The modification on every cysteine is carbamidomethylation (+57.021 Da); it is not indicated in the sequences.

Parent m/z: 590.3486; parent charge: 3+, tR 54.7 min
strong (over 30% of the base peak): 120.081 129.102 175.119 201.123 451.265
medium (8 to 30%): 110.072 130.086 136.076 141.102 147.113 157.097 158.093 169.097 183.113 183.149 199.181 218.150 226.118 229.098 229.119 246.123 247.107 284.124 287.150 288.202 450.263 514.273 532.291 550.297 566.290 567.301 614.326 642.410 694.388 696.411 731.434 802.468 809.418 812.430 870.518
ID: EVFRPLKPADLTALAK - 0.90
Modifications: none
Calculated monoisotopic mass: 1768.0247 Da
Precursor error: -0.4 ppm
Share of listed intensity explained: 45%
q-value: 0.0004
From protein: Mitogen-activated protein kinase kinase kinase kinase 4 (MAP4K4, O95819)
Position in protein: 732-747
Protein's organism: Homo sapiens
Observed mass: 1768.024 Da
Order not shown by the fragments: E1-V2, F3-R4, P5-K7, D10-L14
Assignments: 120.081 Imm-F | 129.102 y1-H2O | 130.086 y1-NH3 | 147.113 y1 | 201.123 a2 | 218.150 y2 | 229.119 b2 | 284.124 internal-PAD | 450.263 y9²⁺ | 514.273 b4-H2O | 532.291 b4 | 731.434 y7 | 802.468 y8 | 870.518 b7

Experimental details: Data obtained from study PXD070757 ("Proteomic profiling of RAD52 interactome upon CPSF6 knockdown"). organism=Homo sapiens. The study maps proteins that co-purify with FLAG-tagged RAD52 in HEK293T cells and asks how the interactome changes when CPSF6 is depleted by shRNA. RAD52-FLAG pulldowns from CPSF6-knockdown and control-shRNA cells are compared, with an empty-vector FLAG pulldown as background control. Recorded for this sample: strain: HEK293T; material: cells; treatment: RAD52-FLAG bait; extract: anti-FLAG immunoprecipitation. Digested with trypsin. MS/MS on Q Exactive, fragmentation by HCD.